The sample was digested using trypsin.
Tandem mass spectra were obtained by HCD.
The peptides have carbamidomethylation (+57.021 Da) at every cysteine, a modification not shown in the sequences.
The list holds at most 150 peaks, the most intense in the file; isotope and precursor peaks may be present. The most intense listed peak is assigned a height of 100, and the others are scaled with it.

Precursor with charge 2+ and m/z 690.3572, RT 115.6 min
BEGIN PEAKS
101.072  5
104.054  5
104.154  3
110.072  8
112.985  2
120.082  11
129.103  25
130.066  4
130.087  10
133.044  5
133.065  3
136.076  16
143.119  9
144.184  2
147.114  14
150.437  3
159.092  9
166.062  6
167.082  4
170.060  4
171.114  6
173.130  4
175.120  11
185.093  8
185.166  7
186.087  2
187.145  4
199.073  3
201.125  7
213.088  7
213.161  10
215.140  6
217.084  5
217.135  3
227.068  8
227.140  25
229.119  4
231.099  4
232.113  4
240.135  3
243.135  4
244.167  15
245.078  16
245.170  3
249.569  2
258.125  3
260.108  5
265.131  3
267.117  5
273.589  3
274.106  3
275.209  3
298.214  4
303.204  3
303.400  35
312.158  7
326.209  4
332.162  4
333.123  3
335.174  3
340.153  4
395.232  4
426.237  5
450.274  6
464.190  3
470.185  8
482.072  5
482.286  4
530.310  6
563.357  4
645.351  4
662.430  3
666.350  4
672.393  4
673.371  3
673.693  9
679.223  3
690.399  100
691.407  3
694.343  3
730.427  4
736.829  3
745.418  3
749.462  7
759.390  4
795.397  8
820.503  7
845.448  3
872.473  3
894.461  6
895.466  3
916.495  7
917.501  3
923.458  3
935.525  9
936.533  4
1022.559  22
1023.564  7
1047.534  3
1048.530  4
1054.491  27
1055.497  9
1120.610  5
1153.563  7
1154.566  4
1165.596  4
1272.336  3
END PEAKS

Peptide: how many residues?
The peptide is 13 residues long.

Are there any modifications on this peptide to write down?
No, nothing to report.

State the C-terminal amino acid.
K, lysine.

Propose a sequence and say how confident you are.
#1 EDISDASVIFGVK (confident, 99%)

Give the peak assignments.
147.114 is y1 | 303.204 is y3 | 450.274 is y4 | 563.357 is y5 | 662.430 is y6 | 749.462 is y7 | 820.503 is y8 | 935.525 is y9 | 1022.559 is y10 | 245.078 is b2 | 129.103 is y1-H2O | 130.087 is y1-NH3 | 227.068 is b2-H2O | 340.153 is b3-H2O | 217.084 is a2 | 274.106 is internal SDA | 120.082 is Imm-F | 936.533 is y9 iso1 | 1023.564 is y10 iso1

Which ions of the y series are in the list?
y1, y3, y4, y5, y6, y7, y8, y9 and y10.

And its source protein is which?
Alpha-aminoadipic semialdehyde synthase, mitochondrial (BEST:CK02318, Q6NP53), residues 115 to 127 (other genes whose proteins hold it: 1).